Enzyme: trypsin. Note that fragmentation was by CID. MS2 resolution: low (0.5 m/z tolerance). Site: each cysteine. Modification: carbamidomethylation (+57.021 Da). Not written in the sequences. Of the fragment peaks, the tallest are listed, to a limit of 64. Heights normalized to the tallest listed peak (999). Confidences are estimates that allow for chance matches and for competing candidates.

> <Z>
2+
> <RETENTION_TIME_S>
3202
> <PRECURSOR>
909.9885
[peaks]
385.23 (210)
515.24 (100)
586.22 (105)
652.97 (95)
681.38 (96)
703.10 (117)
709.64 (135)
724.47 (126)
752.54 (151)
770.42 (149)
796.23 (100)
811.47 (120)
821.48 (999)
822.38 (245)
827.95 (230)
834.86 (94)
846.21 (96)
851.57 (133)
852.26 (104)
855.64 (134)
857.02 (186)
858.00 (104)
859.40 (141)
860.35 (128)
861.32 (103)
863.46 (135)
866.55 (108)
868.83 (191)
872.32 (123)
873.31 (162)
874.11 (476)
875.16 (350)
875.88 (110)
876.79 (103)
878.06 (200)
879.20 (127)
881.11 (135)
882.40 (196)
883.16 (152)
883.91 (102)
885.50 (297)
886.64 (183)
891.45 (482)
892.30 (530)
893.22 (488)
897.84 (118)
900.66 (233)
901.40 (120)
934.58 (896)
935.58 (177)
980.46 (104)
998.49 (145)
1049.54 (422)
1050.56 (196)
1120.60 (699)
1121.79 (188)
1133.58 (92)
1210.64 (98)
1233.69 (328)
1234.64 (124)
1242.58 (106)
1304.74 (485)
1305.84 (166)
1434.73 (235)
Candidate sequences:
1) SAQDIALADLPTTHPIR [very high]
Mods: none | Chemical formula: C79H131N23O26 | Monoisotopic mass: 1817.9636 Da | Backbone bonds with an ion: 10 of 16 | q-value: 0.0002
Assigned peaks:
821.48  y7
934.58  y8
1120.60  y10
1304.74  y12
1049.54  y9
1233.69  y11
885.50  b9
822.38  y7+i
1434.73  b14
385.23  y3
1050.56  y9+i
1121.79  y10+i
886.64  b9+i
935.58  y8+i
1305.84  y12+i
770.42  b8
998.49  b10
709.64  y13²⁺
724.47  y6
1234.64  y11+i
866.55  y16²⁺
586.22  b6
980.46  b10-H2O
515.24  b5
681.38  b7-H2O
652.97  y12²⁺